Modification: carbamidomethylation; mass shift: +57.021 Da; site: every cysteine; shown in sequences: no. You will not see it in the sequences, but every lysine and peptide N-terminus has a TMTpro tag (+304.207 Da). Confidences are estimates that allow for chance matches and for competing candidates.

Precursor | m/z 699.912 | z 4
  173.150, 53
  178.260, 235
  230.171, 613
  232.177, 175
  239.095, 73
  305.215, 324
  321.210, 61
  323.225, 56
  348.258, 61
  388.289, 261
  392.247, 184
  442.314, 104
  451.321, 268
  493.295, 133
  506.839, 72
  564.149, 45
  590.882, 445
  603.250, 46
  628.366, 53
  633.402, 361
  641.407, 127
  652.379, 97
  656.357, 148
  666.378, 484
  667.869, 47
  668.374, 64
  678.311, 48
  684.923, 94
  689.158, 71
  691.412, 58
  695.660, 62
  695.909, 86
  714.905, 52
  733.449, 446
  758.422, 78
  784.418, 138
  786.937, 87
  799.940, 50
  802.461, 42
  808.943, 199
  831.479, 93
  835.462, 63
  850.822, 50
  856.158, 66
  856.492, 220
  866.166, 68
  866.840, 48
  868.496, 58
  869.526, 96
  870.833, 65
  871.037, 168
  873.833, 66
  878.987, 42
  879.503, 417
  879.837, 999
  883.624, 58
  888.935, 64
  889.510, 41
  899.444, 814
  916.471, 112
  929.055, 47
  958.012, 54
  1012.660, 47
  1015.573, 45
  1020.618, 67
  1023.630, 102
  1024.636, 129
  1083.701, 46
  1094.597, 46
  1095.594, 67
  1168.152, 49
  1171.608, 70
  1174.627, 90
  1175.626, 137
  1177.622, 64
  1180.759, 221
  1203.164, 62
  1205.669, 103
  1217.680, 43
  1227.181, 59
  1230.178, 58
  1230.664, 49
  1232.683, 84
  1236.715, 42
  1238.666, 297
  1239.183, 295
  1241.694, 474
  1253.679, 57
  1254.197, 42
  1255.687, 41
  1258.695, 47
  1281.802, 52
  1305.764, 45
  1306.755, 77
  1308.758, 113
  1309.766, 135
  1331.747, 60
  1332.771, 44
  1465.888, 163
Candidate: STYQDKPSTPAEKK
Match confidence: high, 99%
Lower-ranked matches: none
Mods: only the fixed ones | Calculated mass: 2795.6175 Da | Backbone bonds with an ion: 13 of 13 | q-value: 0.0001 | Protein's organism: Mus musculus | Observed mass: 2795.619 Da | Order not shown by the fragments: none
Matched peaks:
305.215,cleaved tag
392.247,b1
442.314,y2^2+
451.321,y1
493.295,b2
506.839,y3^2+
590.882,y5^2+
628.366,a3
633.402,y9^3+
641.407,y6^2+
656.357,b3
666.378,b6^2+
684.923,y7^2+
695.660,parent-NH3^4+
695.909,parent-NH3^4+ 13C
714.905,b7^2+
733.449,y8^2+
758.422,b8^2+
784.418,b4
799.940,b9-H2O^2+
802.461,y13^3+
808.943,b9^2+
883.624,y2
899.444,b5
1012.660,y3
1083.701,y4
1180.759,y5
1281.802,y6
1331.747,b6
1465.888,y8

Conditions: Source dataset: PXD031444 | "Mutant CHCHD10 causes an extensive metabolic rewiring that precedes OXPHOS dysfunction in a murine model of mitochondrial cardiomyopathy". The sample was sourced from Mus musculus. Sample details: material: heart. The digest was prepared with trypsin. Instrument: Orbitrap Fusion Lumos, HCD.